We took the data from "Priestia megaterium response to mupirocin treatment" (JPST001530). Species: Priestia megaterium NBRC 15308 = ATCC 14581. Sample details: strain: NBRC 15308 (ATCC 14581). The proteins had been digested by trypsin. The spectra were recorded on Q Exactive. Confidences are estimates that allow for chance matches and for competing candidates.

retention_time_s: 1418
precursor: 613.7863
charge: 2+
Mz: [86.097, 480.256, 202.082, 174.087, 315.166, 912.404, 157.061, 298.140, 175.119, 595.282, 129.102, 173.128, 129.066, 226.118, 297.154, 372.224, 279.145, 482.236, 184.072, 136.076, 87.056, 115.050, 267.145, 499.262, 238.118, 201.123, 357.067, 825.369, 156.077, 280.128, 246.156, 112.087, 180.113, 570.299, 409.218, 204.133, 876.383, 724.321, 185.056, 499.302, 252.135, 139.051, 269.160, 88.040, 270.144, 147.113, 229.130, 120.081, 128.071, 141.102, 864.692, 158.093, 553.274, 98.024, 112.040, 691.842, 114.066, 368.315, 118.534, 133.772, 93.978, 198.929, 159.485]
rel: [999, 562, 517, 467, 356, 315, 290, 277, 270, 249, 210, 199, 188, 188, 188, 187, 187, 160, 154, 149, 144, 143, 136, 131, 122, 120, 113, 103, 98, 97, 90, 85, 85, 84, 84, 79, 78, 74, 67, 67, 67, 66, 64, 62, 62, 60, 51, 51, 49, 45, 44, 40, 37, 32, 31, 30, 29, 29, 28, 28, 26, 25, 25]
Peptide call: NSLSTEDAYAR
Estimated probability: 0.99
Lower-ranked matches: n/a
PTMs: none | Monoisotopic mass: 1225.5575 Da | Error: +0.5 ppm | Matched intensity: 59% | Cleavages seen: 9 of 10 | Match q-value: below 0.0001 | Protein match: Dephospho-CoA kinase (coaE, A0A0B6ARX8) | Observed mass: 1225.558 Da | Residues whose order the peaks leave open: N1-S2
Peak annotations: L/I immonium = 86.097, a1 = 87.056, D immonium = 88.040, R-NH3 immonium = 112.087, Y immonium = 136.076, y1-NH3 = 158.093, SL-CO internal = 173.128, a2 = 174.087, y1 = 175.119, b2-H2O = 184.072, b2-NH3 = 185.056, SL internal = 201.123, b2 = 202.082, y2-NH3 = 229.130, y2 = 246.156, b3-H2O = 297.154, b3 = 315.166, y3 = 409.218, y4 = 480.256, y5 = 595.282, y6 = 724.321, y7 = 825.369, y8 = 912.404